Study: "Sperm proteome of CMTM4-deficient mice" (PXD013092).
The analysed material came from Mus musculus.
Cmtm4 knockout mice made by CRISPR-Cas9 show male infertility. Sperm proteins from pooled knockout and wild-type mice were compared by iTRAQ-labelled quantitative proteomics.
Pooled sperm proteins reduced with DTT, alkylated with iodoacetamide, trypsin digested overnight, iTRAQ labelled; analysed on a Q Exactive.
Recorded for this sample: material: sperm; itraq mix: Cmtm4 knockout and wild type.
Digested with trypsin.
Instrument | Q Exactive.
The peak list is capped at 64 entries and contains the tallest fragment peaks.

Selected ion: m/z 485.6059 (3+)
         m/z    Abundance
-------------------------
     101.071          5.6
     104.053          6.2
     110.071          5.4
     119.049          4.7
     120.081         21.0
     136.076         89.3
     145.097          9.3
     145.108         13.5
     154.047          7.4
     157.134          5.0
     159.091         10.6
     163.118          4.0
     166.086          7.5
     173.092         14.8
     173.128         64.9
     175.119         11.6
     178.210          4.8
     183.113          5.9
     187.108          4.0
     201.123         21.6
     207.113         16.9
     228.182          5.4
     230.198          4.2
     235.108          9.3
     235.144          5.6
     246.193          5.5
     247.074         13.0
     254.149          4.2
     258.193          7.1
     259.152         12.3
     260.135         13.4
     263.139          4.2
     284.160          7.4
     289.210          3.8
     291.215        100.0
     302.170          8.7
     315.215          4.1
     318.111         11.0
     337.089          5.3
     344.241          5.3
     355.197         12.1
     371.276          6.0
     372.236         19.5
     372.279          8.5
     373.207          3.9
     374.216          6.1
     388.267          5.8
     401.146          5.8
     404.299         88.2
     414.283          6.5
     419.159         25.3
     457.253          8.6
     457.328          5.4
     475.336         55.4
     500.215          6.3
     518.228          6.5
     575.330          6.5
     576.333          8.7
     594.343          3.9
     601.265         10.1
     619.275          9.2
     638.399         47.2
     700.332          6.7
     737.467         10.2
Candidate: TVTAMDVVYALK[iTRAQ4plex]
Match confidence: 0.99
PTMs: an iTRAQ 4-plex tag on K12
Molecular formula: C63[13C]3H111N14[15N]O19S
Theoretical neutral mass: 1453.7972 Da
Error: -0.9 ppm
Share of listed intensity explained: 72%
Backbone bonds with an ion: 9 of 11
Measured neutral mass: 1453.796 Da
Residues whose order the peaks leave open: T1-V2, M5-D6
Annotated peaks:
104.053,immonium M
136.076,immonium Y
145.097,TA-CO internal
145.108,intact tag
173.092,TA internal
173.128,a2
183.113,b2-H2O
201.123,b2
207.113,YA-CO internal
235.108,YA internal
235.144,VY-CO internal
247.074,MD internal
263.139,VY internal
284.160,b3-H2O
291.215,y1
302.170,b3
318.111,AMD internal
355.197,b4-H2O
373.207,b4
404.299,y2
419.159,TAMD internal
457.328,y3-H2O
475.336,y3
601.265,b6-H2O
619.275,b6
638.399,y4
700.332,b7-H2O
737.467,y5